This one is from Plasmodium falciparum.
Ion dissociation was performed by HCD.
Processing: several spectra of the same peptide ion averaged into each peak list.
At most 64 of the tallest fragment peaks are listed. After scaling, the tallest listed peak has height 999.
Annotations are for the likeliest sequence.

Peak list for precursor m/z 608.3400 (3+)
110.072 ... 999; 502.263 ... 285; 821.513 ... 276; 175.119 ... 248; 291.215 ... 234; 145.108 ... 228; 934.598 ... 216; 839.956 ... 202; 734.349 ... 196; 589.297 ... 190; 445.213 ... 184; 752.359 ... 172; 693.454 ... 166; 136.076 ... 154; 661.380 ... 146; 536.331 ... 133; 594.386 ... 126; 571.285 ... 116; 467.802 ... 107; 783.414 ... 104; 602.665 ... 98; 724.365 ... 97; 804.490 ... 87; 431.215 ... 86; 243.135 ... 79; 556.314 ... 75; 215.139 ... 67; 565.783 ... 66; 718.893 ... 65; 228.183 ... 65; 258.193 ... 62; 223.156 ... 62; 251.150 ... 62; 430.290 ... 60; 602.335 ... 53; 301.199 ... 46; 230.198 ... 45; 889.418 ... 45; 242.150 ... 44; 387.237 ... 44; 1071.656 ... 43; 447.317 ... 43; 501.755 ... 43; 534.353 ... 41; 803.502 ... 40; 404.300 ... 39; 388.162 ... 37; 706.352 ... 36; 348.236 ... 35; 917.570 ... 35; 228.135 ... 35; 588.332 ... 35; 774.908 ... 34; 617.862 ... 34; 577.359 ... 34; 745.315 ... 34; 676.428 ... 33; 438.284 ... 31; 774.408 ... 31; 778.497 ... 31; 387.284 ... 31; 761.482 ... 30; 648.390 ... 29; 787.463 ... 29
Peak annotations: 110.072 (imm. H), 136.076 (imm. Y), 145.108 (tag ion), 175.119 (y_1+), 223.156 (internal HL-CO), 228.135 (internal QV), 230.198 (a_1+), 242.150 (internal LQ), 251.150 (internal HL), 258.193 (b_1+), 387.237 (b_2+), 388.162 (internal SYH), 430.290 (y_2-NH3+), 445.213 (b_6++), 447.317 (y_2+), 467.802 (y_6++), 501.755 (b_7++), 502.263 (b_3+), 536.331 (y_7++), 565.783 (b_8++), 571.285 (b_4-H2O+), 577.359 (y_3-NH3+), 589.297 (b_4+), 594.386 (y_3+), 602.335 (prec-H2O+++), 602.665 (prec-NH3+++), 617.862 (y_8++), 661.380 (y_9++), 676.428 (y_4-NH3+), 693.454 (y_4+), 718.893 (y_10++), 724.365 (a_5+), 734.349 (b_5-H2O+), 752.359 (b_5+), 774.408 (y_11-H2O++), 774.908 (y_11-NH3++), 783.414 (y_11++), 804.490 (y_5-NH3+), 821.513 (y_5+), 889.418 (b_6+), 917.570 (y_6-NH3+), 934.598 (y_6+), 1071.656 (y_7+)
Peptide: (itraq4)-LEDSYHLQVFK(itraq4)R
P(correct): 99%
Next best: nothing close
Modifications: an iTRAQ 4-plex tag on the N-terminus and an iTRAQ 4-plex tag on K11; Formula: C78[13C]6H131N21[15N]2O22; Theoretical neutral mass: 1821.9981 Da; Matched intensity: 80%; Order taken from the database: none